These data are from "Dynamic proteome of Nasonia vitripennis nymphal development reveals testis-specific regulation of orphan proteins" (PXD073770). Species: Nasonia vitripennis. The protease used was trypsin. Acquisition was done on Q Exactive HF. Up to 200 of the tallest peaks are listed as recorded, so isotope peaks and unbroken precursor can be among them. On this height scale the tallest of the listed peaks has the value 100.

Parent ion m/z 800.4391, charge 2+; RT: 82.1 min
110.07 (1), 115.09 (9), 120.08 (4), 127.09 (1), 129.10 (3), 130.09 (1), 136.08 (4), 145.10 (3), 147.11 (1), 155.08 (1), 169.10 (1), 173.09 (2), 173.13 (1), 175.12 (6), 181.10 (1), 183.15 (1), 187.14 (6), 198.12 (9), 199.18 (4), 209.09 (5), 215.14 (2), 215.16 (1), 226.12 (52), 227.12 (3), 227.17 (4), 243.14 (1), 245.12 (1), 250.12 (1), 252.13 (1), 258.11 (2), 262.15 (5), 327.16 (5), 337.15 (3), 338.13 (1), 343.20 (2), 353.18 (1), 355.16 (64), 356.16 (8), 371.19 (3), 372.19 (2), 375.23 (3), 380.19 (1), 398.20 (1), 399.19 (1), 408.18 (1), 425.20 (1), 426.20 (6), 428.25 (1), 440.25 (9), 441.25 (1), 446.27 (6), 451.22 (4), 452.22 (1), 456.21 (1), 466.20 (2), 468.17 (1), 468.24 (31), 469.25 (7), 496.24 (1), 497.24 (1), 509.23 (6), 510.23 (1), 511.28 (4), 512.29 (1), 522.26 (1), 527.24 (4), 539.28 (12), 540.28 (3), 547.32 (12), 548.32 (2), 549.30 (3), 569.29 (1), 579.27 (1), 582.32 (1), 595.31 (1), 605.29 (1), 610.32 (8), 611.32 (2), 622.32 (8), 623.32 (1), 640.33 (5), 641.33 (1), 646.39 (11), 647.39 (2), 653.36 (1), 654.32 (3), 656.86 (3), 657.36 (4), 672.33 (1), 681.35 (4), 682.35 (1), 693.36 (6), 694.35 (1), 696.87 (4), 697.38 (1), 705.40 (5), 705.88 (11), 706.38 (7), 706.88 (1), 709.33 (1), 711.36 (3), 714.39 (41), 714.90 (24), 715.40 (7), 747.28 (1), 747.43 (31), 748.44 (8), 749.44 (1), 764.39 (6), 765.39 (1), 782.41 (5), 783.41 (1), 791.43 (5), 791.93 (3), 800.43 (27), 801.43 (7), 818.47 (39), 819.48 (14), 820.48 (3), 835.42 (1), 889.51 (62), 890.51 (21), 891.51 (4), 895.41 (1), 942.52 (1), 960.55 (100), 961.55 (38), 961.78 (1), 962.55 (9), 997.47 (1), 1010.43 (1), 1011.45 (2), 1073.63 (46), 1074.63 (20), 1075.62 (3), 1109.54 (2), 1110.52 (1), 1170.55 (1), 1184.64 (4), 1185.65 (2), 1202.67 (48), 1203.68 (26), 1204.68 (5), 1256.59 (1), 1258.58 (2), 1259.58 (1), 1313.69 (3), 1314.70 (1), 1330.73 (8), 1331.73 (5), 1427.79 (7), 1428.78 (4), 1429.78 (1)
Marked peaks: y1 +R at 175.12, y2 +S at 262.15, y3 +L at 375.23, y4 +A at 446.27, y5 +T at 547.32, y6 +V at 646.39, y7 +T at 747.43, y8 +A at 818.47, y9 +A at 889.51, y10 +A at 960.55, y11 +I at 1073.63, y12 +E at 1202.67, y13 +Q at 1330.73, y14 +P at 1427.79, y14^2+ at 714.39, b2 +AT at 173.09, b4 +PQ at 398.20, b5 +E at 527.24, b6 +I at 640.33, b7 +A at 711.36, y2-NH3 at 245.12, y13-NH3 at 1313.69, y13-H2O^2+ at 656.86, y13-NH3^2+ at 657.36, y14-H2O^2+ at 705.40, y14-NH3^2+ at 705.88, b2-H2O at 155.08, b3-H2O at 252.13, b4-H2O at 380.19, b5-H2O at 509.23, b6-H2O at 622.32, b7-H2O at 693.36, b8-H2O at 764.39, b9-H2O at 835.42, a2 at 145.10, p-H2O^2+ at 791.43, internal-PQ-CO at 198.12, internal-PQ at 226.12, internal-QE at 258.11, internal-TPQ at 327.16, internal-PQE-H2O at 337.15, internal-QEI-H2O at 353.18, internal-PQE at 355.16, internal-QEI at 371.19, internal-TPQE at 456.21, internal-PQEI at 468.24, internal-PQEIA at 539.28, internal-PQEIAA at 610.32, internal-PQ isotope at 227.12, internal-PQE isotope at 356.16, internal-PQEI isotope at 469.25, internal-PQEIA isotope at 540.28, y5 isotope at 548.32, internal-PQEIAA isotope at 611.32, b6 isotope at 641.33, y6 isotope at 647.39, y14-NH3^2+ isotope at 706.38, y14-NH3^2+ 2nd isotope at 706.88, y14^2+ isotope at 714.90, y14^2+ 2nd isotope at 715.40, y7 isotope at 748.44, y7 2nd isotope at 749.44, b8-H2O isotope at 765.39, p-H2O^2+ isotope at 791.93, y8 isotope at 819.48, y8 2nd isotope at 820.48, y9 isotope at 890.51, y9 2nd isotope at 891.51, y10 isotope at 961.55, y10 2nd isotope at 962.55, y11 isotope at 1074.63, y12 isotope at 1203.68, y12 2nd isotope at 1204.68, y13-NH3 isotope at 1314.70, y13 isotope at 1331.73, y14 isotope at 1428.78, y14 2nd isotope at 1429.78
Sequence: ATPQEIAAATVTALSR
Posterior probability: 99%
Mods: none; Calculated mass: 1598.8628 Da; Precursor error: +0.5 ppm; Explained intensity: 83%; Backbone bonds with an ion: 14 of 15; Protein: Fructose-bisphosphate aldolase (100118253, A0A7M7Q3V4); Residues the ladder does not order: A1-T2
Probably co-isolated: TIQFVDWC[Carbamidomethyl]PTGFK/2 at m/z 799.89, with y1 at 147.11, b2 at 215.14, b3 at 343.20, y5 at 549.30, y6 at 709.33, y7 at 895.41, y8 at 1010.43